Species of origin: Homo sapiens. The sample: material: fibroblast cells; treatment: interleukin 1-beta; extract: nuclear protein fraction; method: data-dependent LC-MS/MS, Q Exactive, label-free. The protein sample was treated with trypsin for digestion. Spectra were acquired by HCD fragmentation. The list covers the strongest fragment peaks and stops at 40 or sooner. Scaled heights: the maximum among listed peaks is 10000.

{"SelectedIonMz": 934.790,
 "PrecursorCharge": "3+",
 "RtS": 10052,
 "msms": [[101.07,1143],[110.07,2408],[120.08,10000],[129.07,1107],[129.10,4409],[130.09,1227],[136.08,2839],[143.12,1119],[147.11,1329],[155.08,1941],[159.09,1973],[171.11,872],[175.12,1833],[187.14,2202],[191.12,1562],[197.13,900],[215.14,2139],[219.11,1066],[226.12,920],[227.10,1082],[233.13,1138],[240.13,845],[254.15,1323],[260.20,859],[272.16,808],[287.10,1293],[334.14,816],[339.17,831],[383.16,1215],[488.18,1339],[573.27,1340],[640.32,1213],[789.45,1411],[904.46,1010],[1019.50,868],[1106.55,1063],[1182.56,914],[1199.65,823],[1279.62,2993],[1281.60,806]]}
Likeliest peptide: FADN[+0.9840]GIGLTLASGGTFPYDDGSKQEIK
How sure: moderate
Competing matches: FADNGIGLTLASGGTFPYDDGSKQEIK isolated at M+1 (very low)
The extra dalton could be deamidation or an isotope peak.
From protein: Cell migration-inducing and hyaluronan-binding protein (CEMIP, Q8WUJ3) | Position in protein: 808-834 | Species: Homo sapiens | Precursor neutral mass: 2801.348 Da
Interpreted peaks for the first candidate: y1 +K 147.11 | y2 +I 260.20 | y7 789.45 | y8 +D 904.46 | y9 +D 1019.50 | y10 +Y 1182.56 | y11 +P 1279.62 | y11 2+ 640.32 | b2 +FA 219.11 | b3 +D 334.14 | y1-H2O 129.10 | y1-NH3 130.09 | b5-H2O 488.18 | a2 191.12 | int(GI-CO) 143.12 | int(GI) 171.11 | int(LT-CO) 187.14 | int(LT-H2O) 197.13 | int(LT) 215.14 | int(GLT-H2O) 254.15 | int(GLT) 272.16 | immonium Q 101.07 | immonium F 120.08 | immonium Y 136.08